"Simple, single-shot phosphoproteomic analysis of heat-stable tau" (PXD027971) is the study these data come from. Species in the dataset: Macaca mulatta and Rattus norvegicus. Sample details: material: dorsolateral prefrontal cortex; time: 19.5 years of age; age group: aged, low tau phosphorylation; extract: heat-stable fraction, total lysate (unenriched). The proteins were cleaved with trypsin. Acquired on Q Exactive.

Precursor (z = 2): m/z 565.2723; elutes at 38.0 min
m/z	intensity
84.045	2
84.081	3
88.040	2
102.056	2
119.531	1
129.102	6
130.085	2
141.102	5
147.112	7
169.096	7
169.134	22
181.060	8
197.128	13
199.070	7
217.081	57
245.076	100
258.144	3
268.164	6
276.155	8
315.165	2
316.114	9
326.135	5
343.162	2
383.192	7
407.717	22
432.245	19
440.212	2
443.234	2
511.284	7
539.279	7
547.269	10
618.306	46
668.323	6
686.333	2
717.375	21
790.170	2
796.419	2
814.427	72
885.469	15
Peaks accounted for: y1 +K = 147.112; y2 +E = 276.155; y4 +GV = 432.245; y5 +D = 547.269; y6 +A = 618.306; y7 +V = 717.375; y8 +P = 814.427; y8(2+) = 407.717; y9 +A = 885.469; y9(2+) = 443.234; b2 +DE = 245.076; b3 +A = 316.114; y1-18 = 129.102; y1-17 = 130.085; y2-18 = 258.144; y8-18 = 796.419; a1 = 88.040; a2 = 217.081; AP-28 internal = 141.102; AP internal = 169.096; PV-28 internal = 169.134; PV internal = 197.128; APV internal = 268.164; VADG internal = 343.162; PVAD internal = 383.192; PVADG internal = 440.212; PVADGV internal = 539.279; imm E-18 = 84.045; imm K-17 = 84.081; imm E = 102.056
Shortlist:
  DEAPVADGVEK (high)
PTMs: none
Share of listed intensity explained: 92%
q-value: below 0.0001
Measured neutral mass: 1128.530 Da